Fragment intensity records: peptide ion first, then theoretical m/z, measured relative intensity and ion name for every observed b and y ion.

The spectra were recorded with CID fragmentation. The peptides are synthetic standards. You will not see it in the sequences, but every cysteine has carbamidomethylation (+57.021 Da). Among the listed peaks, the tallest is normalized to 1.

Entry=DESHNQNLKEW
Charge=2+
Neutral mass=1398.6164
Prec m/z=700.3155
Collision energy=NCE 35
ProductMz | Abund | label
1284.60 | 0.001 | y10
1195.53 | 0.012 | b10
1155.55 | 0.016 | y9
1068.52 | 0.025 | y8
1066.49 | 0.318 | b9
938.40 | 0.572 | b8
931.46 | 0.141 | y7
825.31 | 0.123 | b7
817.42 | 0.035 | y6
711.27 | 0.067 | b6
689.36 | 0.066 | y5
642.80 | 0.172 | y10^2
598.27 | 1.000 | b10^2
583.21 | 0.091 | b5
578.28 | 0.375 | y9^2
575.32 | 0.089 | y4
534.76 | 0.121 | y8^2
533.75 | 0.047 | b9^2
469.17 | 0.066 | b4
466.24 | 0.006 | y7^2
462.23 | 0.247 | y3
413.16 | 0.003 | b7^2
409.21 | 0.002 | y6^2
356.14 | 0.009 | b6^2
345.18 | 0.001 | y5^2
334.14 | 0.055 | y2
332.11 | 0.006 | b3
292.11 | 0.005 | b5^2
245.08 | 0.012 | b2
205.10 | 0.015 | y1
$$$$

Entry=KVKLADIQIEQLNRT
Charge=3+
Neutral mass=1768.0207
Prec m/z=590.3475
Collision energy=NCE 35
ProductMz | Abund | label
1413.77 | 0.001 | y12
1300.69 | 0.001 | y11
1266.74 | 0.007 | b11
1229.65 | 0.002 | y10
1138.68 | 0.048 | b10
1114.62 | 0.005 | y9
1009.64 | 0.142 | b9
1001.54 | 0.044 | y8
896.56 | 0.298 | b8
873.48 | 0.508 | y7
825.49 | 0.998 | b14^2
820.97 | 0.328 | y14^2
771.44 | 0.163 | y13^2
768.50 | 0.368 | b7
760.39 | 1.000 | y6
747.44 | 0.327 | b13^2
707.39 | 0.145 | y12^2
690.42 | 0.648 | b12^2
655.41 | 0.214 | b6
633.87 | 0.553 | b11^2
631.35 | 0.750 | y5
615.33 | 0.085 | y10^2
569.85 | 0.526 | b10^2
557.81 | 0.258 | y9^2
540.39 | 0.297 | b5
505.32 | 0.516 | b9^2
503.29 | 0.647 | y4
501.27 | 0.080 | y8^2
469.35 | 0.279 | b4
448.78 | 0.410 | b8^2
437.24 | 0.131 | y7^2
390.21 | 0.601 | y3
384.75 | 0.079 | b7^2
356.27 | 0.099 | b3
328.21 | 0.047 | b6^2
316.18 | 0.040 | y5^2
276.17 | 0.120 | y2
252.15 | 0.005 | y4^2
235.18 | 0.014 | b4^2
228.17 | 0.069 | b2
$$$$

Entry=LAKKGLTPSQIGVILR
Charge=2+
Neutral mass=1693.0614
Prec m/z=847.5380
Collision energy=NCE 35
ProductMz | Abund | label
1519.96 | 0.005 | b15
1509.95 | 0.003 | y14
1406.87 | 0.019 | b14
1381.85 | 0.061 | y13
1293.79 | 0.024 | b13
1253.76 | 0.531 | y12
1196.74 | 0.116 | y11
1194.72 | 0.009 | b12
1137.70 | 0.050 | b11
1083.65 | 0.462 | y10
1024.61 | 0.025 | b10
982.60 | 1.000 | y9
896.56 | 0.049 | b9
885.55 | 0.031 | y8
809.52 | 0.054 | b8
798.52 | 0.080 | y7
760.48 | 0.033 | b15^2
712.47 | 0.473 | b7
670.46 | 0.069 | y6
647.40 | 0.006 | b13^2
627.38 | 0.038 | y12^2
611.42 | 0.188 | b6
569.35 | 0.008 | b11^2
557.38 | 0.095 | y5
542.33 | 0.033 | y10^2
512.81 | 0.006 | b10^2
500.36 | 0.031 | y4
498.34 | 0.079 | b5
443.28 | 0.011 | y8^2
441.32 | 0.118 | b4
405.27 | 0.005 | b8^2
401.29 | 0.067 | y3
313.22 | 0.044 | b3
288.20 | 0.028 | y2
$$$$

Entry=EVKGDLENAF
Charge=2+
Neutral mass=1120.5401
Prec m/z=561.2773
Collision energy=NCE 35
ProductMz | Abund | label
992.50 | 0.001 | y9
956.47 | 0.509 | b9
893.44 | 0.153 | y8
885.43 | 0.227 | b8
771.39 | 0.161 | b7
765.34 | 0.068 | y7
708.32 | 0.006 | y6
642.35 | 0.080 | b6
593.29 | 0.051 | y5
529.26 | 0.071 | b5
496.76 | 0.009 | y9^2
480.21 | 0.133 | y4
478.74 | 1.000 | b9^2
447.22 | 0.036 | y8^2
443.22 | 0.249 | b8^2
414.23 | 0.047 | b4
357.21 | 0.037 | b3
351.17 | 0.154 | y3
237.12 | 0.167 | y2
229.12 | 0.031 | b2
166.09 | 0.195 | y1
$$$$

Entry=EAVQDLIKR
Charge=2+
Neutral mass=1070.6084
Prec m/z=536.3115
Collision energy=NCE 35
ProductMz | Abund | label
942.57 | 0.006 | y8
897.50 | 0.026 | b8
871.54 | 0.174 | y7
772.47 | 0.788 | y6
769.41 | 0.059 | b7
656.33 | 0.051 | b6
644.41 | 0.890 | y5
543.24 | 0.050 | b5
529.38 | 0.608 | y4
471.79 | 0.520 | y8^2
449.26 | 0.005 | b8^2
436.27 | 1.000 | y7^2
428.21 | 0.049 | b4
416.30 | 0.362 | y3
386.74 | 0.229 | y6^2
322.71 | 0.012 | y5^2
303.21 | 0.342 | y2
300.16 | 0.069 | b3
265.19 | 0.014 | y4^2
201.09 | 0.169 | b2
175.12 | 0.227 | y1
$$$$

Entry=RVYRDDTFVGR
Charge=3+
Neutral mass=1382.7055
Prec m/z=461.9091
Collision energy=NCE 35
ProductMz | Abund | label
1152.58 | 0.001 | b9
1053.51 | 0.001 | b8
965.48 | 0.001 | y8
906.44 | 0.001 | b7
809.38 | 0.015 | y7
805.40 | 0.001 | b6
694.35 | 0.059 | y6
690.37 | 0.002 | b5
614.31 | 0.095 | y10^2
605.30 | 0.130 | b10^2
579.32 | 0.429 | y5
576.79 | 0.090 | b9^2
575.34 | 0.008 | b4
564.78 | 0.042 | y9^2
527.26 | 0.038 | b8^2
483.24 | 0.004 | y8^2
478.28 | 0.090 | y4
419.24 | 0.031 | b3
405.19 | 0.001 | y7^2
403.20 | 1.000 | b6^2
347.68 | 0.001 | y6^2
345.69 | 0.152 | b5^2
331.21 | 0.080 | y3
290.17 | 0.002 | y5^2
288.17 | 0.059 | b4^2
256.18 | 0.012 | b2
239.64 | 0.009 | y4^2
232.14 | 0.035 | y2
210.12 | 0.001 | b3^2
175.12 | 0.037 | y1
166.11 | 0.001 | y3^2
$$$$

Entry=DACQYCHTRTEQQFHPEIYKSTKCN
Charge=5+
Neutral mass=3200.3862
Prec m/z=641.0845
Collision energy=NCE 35
ProductMz | Abund | label
1550.61 | 0.002 | b12
1422.55 | 0.001 | b11
1376.66 | 0.001 | y11
1340.59 | 0.001 | b21^2
1297.07 | 0.001 | b20^2
1239.60 | 0.032 | y10
1233.02 | 0.046 | b19^2
1202.58 | 0.001 | y19^2
1192.46 | 0.003 | b9
1151.49 | 0.066 | b18^2
1142.55 | 0.015 | y9
1094.95 | 0.056 | b17^2
1083.52 | 0.003 | y17^2
1036.36 | 0.034 | b8
1030.43 | 0.021 | b16^2
1029.46 | 0.018 | y24^3
1013.51 | 0.045 | y8
1005.78 | 0.121 | y23^3
1005.47 | 0.121 | y16^2
981.90 | 0.197 | b15^2
970.44 | 0.054 | b23^3
952.44 | 0.040 | y22^3
935.31 | 0.055 | b7
927.74 | 0.016 | b22^3
913.37 | 0.287 | b14^2
909.75 | 0.181 | y21^3
900.42 | 0.099 | y7
890.43 | 0.049 | y14^2
865.05 | 0.262 | b20^3
855.40 | 0.207 | y20^3
839.84 | 0.310 | b13^2
826.40 | 0.083 | y13^2
822.35 | 0.658 | b19^3
802.05 | 0.400 | y19^3
798.25 | 0.071 | b6
775.81 | 0.240 | b12^2
768.00 | 0.679 | b18^3
762.37 | 0.252 | y12^2
756.37 | 0.196 | y18^3
737.36 | 0.197 | y6
730.30 | 0.572 | b17^3
722.68 | 0.156 | y17^3
688.84 | 0.165 | y11^2
687.29 | 0.053 | b16^3
670.65 | 0.053 | y16^3
647.26 | 0.031 | b10^2
620.31 | 1.000 | y10^2
609.27 | 0.739 | y5
609.25 | 0.739 | b14^3
596.73 | 0.587 | b9^2
571.78 | 0.104 | y9^2
551.27 | 0.049 | y13^3
522.23 | 0.152 | y4
517.54 | 0.062 | b12^3
508.58 | 0.070 | y12^3
507.26 | 0.131 | y8^2
475.16 | 0.075 | b4
468.16 | 0.030 | b7^2
459.56 | 0.055 | y11^3
450.72 | 0.035 | y7^2
421.19 | 0.071 | y3
398.16 | 0.013 | b9^3
381.52 | 0.018 | y9^3
369.18 | 0.043 | y6^2
347.10 | 0.168 | b3
338.51 | 0.007 | y8^3
305.14 | 0.056 | y5^2
300.81 | 0.028 | y7^3
293.09 | 0.089 | y2
246.46 | 0.021 | y6^3
211.10 | 0.008 | y3^2
187.07 | 0.040 | b2
$$$$

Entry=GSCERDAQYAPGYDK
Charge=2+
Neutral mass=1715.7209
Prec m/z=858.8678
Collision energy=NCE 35
ProductMz | Abund | label
1572.67 | 0.004 | y13
1570.62 | 0.069 | b14
1455.60 | 0.052 | b13
1412.64 | 0.002 | y12
1292.53 | 0.029 | b12
1283.60 | 0.006 | y11
1235.51 | 0.015 | b11
1138.46 | 1.000 | b10
1127.50 | 0.017 | y10
1067.42 | 0.199 | b9
1012.47 | 0.076 | y9
941.44 | 0.012 | y8
904.36 | 0.082 | b8
830.36 | 0.008 | y14^2
813.38 | 0.085 | y7
786.84 | 0.022 | y13^2
785.82 | 0.011 | b14^2
776.30 | 0.036 | b7
728.30 | 0.013 | b13^2
705.26 | 0.103 | b6
650.31 | 0.137 | y6
646.77 | 0.008 | b12^2
642.30 | 0.036 | y11^2
618.26 | 0.005 | b11^2
590.24 | 0.015 | b5
579.28 | 0.560 | y5
569.73 | 0.005 | b10^2
564.25 | 0.001 | y10^2
534.21 | 0.002 | b9^2
482.22 | 0.032 | y4
471.22 | 0.002 | y8^2
452.68 | 0.001 | b8^2
434.13 | 0.022 | b4
425.20 | 0.028 | y3
407.19 | 0.003 | y7^2
388.65 | 0.002 | b7^2
305.09 | 0.001 | b3
262.14 | 0.015 | y2
$$$$